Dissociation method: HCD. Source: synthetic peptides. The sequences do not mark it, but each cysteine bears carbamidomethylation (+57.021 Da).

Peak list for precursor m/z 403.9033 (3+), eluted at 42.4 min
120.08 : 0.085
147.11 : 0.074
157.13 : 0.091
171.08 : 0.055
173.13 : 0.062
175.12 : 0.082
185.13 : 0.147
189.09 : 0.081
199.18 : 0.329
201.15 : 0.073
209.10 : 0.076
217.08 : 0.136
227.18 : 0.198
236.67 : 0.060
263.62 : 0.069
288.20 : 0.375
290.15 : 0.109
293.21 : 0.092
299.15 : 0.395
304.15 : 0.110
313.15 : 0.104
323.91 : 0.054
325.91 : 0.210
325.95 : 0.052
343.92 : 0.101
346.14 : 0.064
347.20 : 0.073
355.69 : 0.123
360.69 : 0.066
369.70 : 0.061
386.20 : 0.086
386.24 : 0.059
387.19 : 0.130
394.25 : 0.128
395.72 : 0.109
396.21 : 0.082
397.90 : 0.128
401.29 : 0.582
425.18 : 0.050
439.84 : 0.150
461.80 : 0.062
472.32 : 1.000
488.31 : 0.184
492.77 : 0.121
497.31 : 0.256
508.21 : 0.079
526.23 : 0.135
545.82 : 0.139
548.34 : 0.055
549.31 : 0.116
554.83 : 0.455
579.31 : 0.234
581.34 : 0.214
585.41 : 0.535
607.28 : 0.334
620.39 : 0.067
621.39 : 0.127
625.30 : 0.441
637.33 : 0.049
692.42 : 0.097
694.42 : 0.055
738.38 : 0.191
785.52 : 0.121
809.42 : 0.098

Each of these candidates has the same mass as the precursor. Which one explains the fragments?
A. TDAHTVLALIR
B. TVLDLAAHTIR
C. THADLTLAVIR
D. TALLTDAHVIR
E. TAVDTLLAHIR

A, i.e. TDAHTVLALIR.

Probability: 99%
Interpreted peaks: 175.12 y1 | 288.20 y2 | 401.29 y3 | 201.15 y3 2+ | 472.32 y4 | 236.67 y4 2+ | 585.41 y5 | 293.21 y5 2+ | 785.52 y7 | 461.80 y8 2+ | 497.31 y9 2+ | 554.83 y10 2+ | 217.08 b2 | 425.18 b4 | 526.23 b5 | 263.62 b5 2+ | 625.30 b6 | 313.15 b6 2+ | 738.38 b7 | 369.70 b7 2+ | 809.42 b8 | 488.31 y9-H2O 2+ | 545.82 y10-H2O 2+ | 508.21 b5-H2O | 607.28 b6-H2O | 304.15 b6-H2O 2+ | 360.69 b7-H2O 2+ | 396.21 b8-H2O 2+ | 189.09 a2 | 397.90 parent-H2O 3+ | 157.13 LA-CO internal | 185.13 LA internal | 199.18 LI-CO internal | 209.10 AH internal | 227.18 LI internal